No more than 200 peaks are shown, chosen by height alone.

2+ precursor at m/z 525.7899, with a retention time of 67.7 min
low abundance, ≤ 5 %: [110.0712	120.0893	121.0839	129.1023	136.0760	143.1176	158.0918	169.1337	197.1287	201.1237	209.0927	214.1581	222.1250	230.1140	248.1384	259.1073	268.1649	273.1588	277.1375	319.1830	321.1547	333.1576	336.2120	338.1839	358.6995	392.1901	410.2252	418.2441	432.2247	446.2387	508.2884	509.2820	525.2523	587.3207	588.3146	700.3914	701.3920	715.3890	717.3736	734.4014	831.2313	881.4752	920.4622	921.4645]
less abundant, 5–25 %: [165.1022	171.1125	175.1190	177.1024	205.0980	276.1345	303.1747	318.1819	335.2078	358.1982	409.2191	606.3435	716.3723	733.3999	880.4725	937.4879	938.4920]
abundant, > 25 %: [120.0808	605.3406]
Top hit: LGFQPVAYR (99%)
Mods: none
Chemical formula: C50H75N13O12
Theoretical neutral mass: 1049.5658 Da
Error: -0.5 ppm
Explained intensity: 86%
Bonds covered: 8 of 8
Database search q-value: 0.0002
Taxon: Ramazzottius varieornatus
Precursor neutral mass: 1049.565 Da
Peak labels: y1 +R (175.1190) | y2 +Y (338.1839) | y3 +A (409.2191) | y4 +V (508.2884) | y5 +P (605.3406) | y5^2 (303.1747) | y6 +Q (733.3999) | y7 +F (880.4725) | y8 +G (937.4879) | b2 +LG (171.1125) | b3 +F (318.1819) | b4 +Q (446.2387) | y1-NH3 (158.0918) | y2-NH3 (321.1547) | y3-NH3 (392.1901) | y5-NH3 (588.3146) | y6-NH3 (716.3723) | y7-NH3^2 (432.2247) | y8-NH3 (920.4622) | a2 (143.1176) | a4 (418.2441) | internal PV-CO (169.1337) | internal GF-CO (177.1024) | internal PV (197.1287) | internal GF (205.0980) | internal FQ-CO (248.1384) | internal PVA (268.1649) | internal FQ (276.1345) | internal GFQ (333.1576) | immonium F (120.0808) | immonium Y (136.0760) | immonium F+i (121.0839) | internal FQ+i (277.1375) | b3+i (319.1830) | y3+i (410.2252) | y5+i (606.3435) | y6-NH3+i (717.3736) | y6+i (734.4014) | y7+i (881.4752) | y8-NH3+i (921.4645) | y8+i (938.4920)

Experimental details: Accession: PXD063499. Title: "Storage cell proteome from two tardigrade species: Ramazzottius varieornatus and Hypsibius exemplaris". Species listed for the study: Ramazzottius varieornatus and Hypsibius exemplaris. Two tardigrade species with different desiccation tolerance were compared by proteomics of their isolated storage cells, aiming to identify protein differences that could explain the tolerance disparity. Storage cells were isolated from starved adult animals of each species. Conditions of this sample: material: storage cells; treatment: starved 48 h. Digestion protease: trypsin. How were the spectra acquired? On Orbitrap Exploris 480, using HCD.